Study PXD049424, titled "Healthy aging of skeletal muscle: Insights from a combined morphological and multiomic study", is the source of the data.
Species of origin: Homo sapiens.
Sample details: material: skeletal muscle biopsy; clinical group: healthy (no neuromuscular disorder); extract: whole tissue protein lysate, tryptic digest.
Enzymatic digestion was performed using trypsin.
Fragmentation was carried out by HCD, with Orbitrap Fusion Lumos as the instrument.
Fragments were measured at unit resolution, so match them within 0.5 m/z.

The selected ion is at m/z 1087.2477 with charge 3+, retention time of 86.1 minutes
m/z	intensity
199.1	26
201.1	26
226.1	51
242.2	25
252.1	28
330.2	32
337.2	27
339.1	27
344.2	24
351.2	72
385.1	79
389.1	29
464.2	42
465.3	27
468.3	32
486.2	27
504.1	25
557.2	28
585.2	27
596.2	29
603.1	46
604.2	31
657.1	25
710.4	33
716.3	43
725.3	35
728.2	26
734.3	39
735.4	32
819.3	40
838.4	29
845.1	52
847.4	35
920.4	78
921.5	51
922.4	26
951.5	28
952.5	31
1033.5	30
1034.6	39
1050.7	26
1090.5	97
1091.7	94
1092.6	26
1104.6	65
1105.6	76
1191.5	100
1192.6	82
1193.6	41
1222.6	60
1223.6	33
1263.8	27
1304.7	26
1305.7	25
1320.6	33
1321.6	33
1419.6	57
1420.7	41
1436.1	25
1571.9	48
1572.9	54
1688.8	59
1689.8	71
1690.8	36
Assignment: EAFSSVIIKEPQIEPTADLTGITNQLITCK (99%)
Modified residues: none
Chemical formula: C144H239N35O48S
Cleavages seen: 15 of 29
From protein: Titin (TTN, Q8WZ42)
Residues: 29558-29587
Assignments:
199.1	26	n/a
201.1	26	b2
226.1	51	n/a
242.2	25	n/a
252.1	28	n/a
330.2	32	n/a
337.2	27	n/a
339.1	27	n/a
344.2	24	n/a
351.2	72	y3
385.1	79	n/a
389.1	29	n/a
464.2	42	y4
465.3	27	n/a
468.3	32	n/a
486.2	27	n/a
504.1	25	b5-H2O
557.2	28	n/a
585.2	27	n/a
596.2	29	y11^2+
603.1	46	n/a
604.2	31	n/a
657.1	25	n/a
710.4	33	y13^2+
716.3	43	b7-H2O
725.3	35	n/a
728.2	26	n/a
734.3	39	b7
735.4	32	n/a
819.3	40	y7
838.4	29	n/a
845.1	52	y16^2+
847.4	35	b8
920.4	78	y8
921.5	51	y8 isotope
922.4	26	n/a
951.5	28	n/a
952.5	31	n/a
1033.5	30	y9
1034.6	39	n/a
1050.7	26	n/a
1090.5	97	y10
1091.7	94	n/a
1092.6	26	n/a
1104.6	65	b10
1105.6	76	n/a
1191.5	100	y11
1192.6	82	y11 isotope
1193.6	41	n/a
1222.6	60	n/a
1223.6	33	n/a
1263.8	27	y23^2+
1304.7	26	y12
1305.7	25	y12 isotope
1320.6	33	y24^2+
1321.6	33	n/a
1419.6	57	y13
1420.7	41	y13 isotope
1436.1	25	n/a
1571.9	48	b14
1572.9	54	b14 isotope
1688.8	59	y16
1689.8	71	y16 isotope
1690.8	36	n/a